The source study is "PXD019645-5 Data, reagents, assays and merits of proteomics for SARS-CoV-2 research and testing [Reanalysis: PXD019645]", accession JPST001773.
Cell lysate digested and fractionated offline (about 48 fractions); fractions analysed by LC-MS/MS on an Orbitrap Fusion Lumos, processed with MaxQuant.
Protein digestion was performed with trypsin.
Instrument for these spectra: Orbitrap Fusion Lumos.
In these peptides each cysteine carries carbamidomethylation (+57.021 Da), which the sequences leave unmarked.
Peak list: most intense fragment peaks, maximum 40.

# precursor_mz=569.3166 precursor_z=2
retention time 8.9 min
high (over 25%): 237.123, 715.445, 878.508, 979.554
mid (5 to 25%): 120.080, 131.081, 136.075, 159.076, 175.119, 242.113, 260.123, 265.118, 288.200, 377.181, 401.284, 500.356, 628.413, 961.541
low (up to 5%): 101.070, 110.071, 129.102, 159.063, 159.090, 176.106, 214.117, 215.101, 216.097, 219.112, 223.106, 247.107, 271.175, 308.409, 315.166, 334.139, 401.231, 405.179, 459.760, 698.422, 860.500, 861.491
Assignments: 175.119 [y1 +R], 288.200 [y2 +L], 401.284 [y3 +L], 500.356 [y4 +V], 628.413 [y5 +Q], 715.445 [y6 +S], 878.508 [y7 +Y], 979.554 [y8 +T], 159.076 [b2 +SA], 260.123 [b3 +T], 271.175 [y2-NH3], 698.422 [y6-NH3], 860.500 [y7-H2O], 961.541 [y8-H2O], 242.113 [b3-H2O], 405.179 [b4-H2O], 131.081 [a2], 216.097 [internal SQ], 237.123 [internal TY-CO], 247.107 [internal TY-H2O], 265.118 [internal TY], 315.166 [internal SQV], 101.070 [imm(Q)], 136.075 [imm(Y)]
Best match: SATYSQVLLR, very strong, 99%
Chemical formula: C50H84N14O16 | Precursor mass error: -0.3 ppm | Explained intensity: 90% | Cleavages seen: 8 of 9 | Residues the ladder does not order: S1-A2